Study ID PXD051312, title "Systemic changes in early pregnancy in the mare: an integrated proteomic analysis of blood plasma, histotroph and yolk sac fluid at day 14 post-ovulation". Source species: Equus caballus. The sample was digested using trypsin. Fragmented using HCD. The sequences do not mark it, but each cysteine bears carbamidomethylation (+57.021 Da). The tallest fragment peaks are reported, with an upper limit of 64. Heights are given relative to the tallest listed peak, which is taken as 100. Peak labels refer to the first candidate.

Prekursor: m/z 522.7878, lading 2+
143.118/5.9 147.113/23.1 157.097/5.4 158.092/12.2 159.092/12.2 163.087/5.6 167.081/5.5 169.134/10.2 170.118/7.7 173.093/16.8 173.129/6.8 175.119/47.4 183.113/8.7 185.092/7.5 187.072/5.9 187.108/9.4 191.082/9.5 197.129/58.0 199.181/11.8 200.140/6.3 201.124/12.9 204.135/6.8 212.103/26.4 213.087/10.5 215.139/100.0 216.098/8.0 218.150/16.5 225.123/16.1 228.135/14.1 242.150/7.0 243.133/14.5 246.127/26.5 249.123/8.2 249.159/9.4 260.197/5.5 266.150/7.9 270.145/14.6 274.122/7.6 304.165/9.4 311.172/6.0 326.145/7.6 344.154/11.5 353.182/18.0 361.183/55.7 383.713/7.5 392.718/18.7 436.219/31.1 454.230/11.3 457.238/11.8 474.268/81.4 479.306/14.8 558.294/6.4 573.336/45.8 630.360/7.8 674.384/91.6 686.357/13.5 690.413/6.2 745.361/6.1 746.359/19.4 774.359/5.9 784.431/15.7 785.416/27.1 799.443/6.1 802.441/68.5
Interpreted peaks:
  158.092 y1-NH3
  173.129 internal TV-CO
  175.119 y1
  183.113 internal TV-H2O
  187.072 internal GE
  201.124 internal TV
  215.139 a2
  225.123 b2-H2O
  242.150 internal IQ
  243.133 b2
  304.165 y2
  344.154 y3-NH3
  353.182 b3-H2O
  361.183 y3
  392.718 y7-H2O^2
  454.230 b4-H2O
  457.238 y4-NH3
  474.268 y4
  573.336 y5
  674.384 y6
  784.431 y7-H2O
  785.416 y7-NH3
  802.441 y7
Leading candidate: EIQTVLGER (confident, 99%)
Chemical formula: C44H77N13O16
Calculated monoisotopic mass: 1043.5611 Da
Intensity explained: 58%
Bond coverage: 7 of 8
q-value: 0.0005
Protein's organism: Equus caballus